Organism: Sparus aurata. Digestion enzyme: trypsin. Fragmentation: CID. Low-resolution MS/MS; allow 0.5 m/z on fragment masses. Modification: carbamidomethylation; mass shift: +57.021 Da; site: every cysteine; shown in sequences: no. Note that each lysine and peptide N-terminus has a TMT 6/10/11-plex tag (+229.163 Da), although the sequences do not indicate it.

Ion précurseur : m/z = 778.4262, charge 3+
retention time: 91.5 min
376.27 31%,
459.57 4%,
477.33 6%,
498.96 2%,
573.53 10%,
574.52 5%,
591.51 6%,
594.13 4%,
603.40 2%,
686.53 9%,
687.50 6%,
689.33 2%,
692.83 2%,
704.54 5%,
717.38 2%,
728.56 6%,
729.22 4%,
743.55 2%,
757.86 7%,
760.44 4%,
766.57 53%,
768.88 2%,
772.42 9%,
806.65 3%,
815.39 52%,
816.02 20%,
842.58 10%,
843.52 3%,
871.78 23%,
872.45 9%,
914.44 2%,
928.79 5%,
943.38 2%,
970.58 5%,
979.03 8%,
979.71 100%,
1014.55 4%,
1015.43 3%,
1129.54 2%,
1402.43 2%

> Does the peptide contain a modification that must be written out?
No, none.

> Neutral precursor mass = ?
2332.257 Da, calculated as (m/z − 1.00728) × 3.

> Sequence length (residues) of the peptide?
Peptide length = 18 residues.

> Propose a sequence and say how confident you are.
NQVTAVTADGSEQVINTK [very high, 99%]

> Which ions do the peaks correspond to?
- y1, 376.27
- y2, 477.33
- y3, 591.51
- y4, 704.54
- b5, 743.55
- b6, 842.58
- b8, 1014.55
- b14^2, 815.39
- b15^2, 871.78
- b17^2, 979.71
- y3-18, 573.53
- y4-18, 686.53
- b14-18^2, 806.65
- b17-18^2, 970.58
- prec-18^3, 772.42
- b6 iso1, 843.52
- b8 iso1, 1015.43

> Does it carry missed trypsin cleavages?
Count: 0.

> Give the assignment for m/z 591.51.
The peak at m/z 591.51 comes from y3, that is, the last 3 residues (NTK), charge 1+.

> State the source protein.
Dihydrolipoyl dehydrogenase (DLD, A0A671UEK6), residues 159 to 176.

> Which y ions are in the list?
y1, y2, y3 and y4.